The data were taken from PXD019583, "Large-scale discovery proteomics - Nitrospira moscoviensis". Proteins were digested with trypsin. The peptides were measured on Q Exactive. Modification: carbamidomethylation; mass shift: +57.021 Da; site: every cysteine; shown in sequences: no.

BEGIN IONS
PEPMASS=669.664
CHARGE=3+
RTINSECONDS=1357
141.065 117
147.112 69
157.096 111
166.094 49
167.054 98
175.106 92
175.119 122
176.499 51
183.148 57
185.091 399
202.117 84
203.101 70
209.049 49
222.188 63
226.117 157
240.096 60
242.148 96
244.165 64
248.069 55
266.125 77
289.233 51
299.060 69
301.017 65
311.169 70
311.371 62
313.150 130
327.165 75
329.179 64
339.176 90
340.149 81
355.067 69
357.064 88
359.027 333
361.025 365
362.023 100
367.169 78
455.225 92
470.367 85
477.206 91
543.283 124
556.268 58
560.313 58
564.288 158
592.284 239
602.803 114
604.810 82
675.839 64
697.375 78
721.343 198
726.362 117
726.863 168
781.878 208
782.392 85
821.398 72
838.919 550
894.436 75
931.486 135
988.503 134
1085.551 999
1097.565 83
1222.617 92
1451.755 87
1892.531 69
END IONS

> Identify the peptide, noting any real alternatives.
{"TTQPQTGAHPGPISTQTER": "99%"}

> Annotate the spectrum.
175.106 a2, 175.119 y1, 185.091 b2-H2O, 203.101 b2, 226.117 int QP, 266.125 int GAH, 313.150 b3-H2O, 327.165 int TQP, 367.169 int TGAH, 455.225 int TQPQ, 543.283 y10++, 556.268 b5, 592.284 int PQTGAH, 602.803 y11-H2O++, 675.839 y13++, 721.343 y6, 726.362 y14++, 726.863 y14++ 13C, 781.878 y15-NH3++, 838.919 y16++, 894.436 y17-NH3++, 931.486 y8, 988.503 y9, 1085.551 y10, 1222.617 y11

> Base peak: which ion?
The signal at m/z 1085.551 corresponds to y10, namely the last 10 residues (PGPISTQTER), charge 1+.

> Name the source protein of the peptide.
Uncharacterized protein (NITMOv2_0781, A0A0K2G9D2), residues 2 to 20.